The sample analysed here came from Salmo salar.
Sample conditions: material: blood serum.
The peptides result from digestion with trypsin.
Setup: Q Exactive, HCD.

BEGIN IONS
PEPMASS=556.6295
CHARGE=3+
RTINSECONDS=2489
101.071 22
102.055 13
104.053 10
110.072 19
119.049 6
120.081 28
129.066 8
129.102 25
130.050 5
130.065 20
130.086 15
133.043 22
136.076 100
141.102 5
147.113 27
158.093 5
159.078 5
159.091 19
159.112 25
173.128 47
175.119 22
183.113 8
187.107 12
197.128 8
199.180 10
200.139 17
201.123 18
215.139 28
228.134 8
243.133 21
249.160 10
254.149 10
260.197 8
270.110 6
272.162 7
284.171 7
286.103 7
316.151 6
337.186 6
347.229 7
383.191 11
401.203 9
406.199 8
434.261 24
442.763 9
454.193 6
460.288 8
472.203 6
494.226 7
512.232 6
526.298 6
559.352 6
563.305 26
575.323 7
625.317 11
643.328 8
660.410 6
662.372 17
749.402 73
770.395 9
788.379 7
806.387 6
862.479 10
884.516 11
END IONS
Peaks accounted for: imm E = 102.06 | y1-H2O = 129.10 | y1-NH3 = 130.09 | imm Y = 136.08 | y1 = 147.11 | int GT = 159.08 | int SV-CO = 159.11 | int IS-CO = 173.13 | int IS-H2O = 183.11 | int SV = 187.11 | int IS = 201.12 | a2 = 215.14 | b2 = 243.13 | y2 = 260.20 | a3 = 272.16 | int SVE = 316.15 | y3 = 347.23 | b4-H2O = 383.19 | b4 = 401.20 | int LEY = 406.20 | y4 = 434.26 | y5 = 563.31 | b6-H2O = 625.32 | b6 = 643.33 | y6 = 662.37 | y7 = 749.40 | b7-H2O = 788.38 | b7 = 806.39 | y8 = 862.48
Candidate peptides:
1. LEGTLEYISVESSIK - very high, 99%
Molecular formula: C74H122N16O27; Precursor mass error: +0.1 ppm; Share of listed intensity explained: 61%; Bonds covered: 11 of 14; Observed mass: 1666.867 Da; Order not shown by the fragments: L1-E2, G3-T4, L5-E6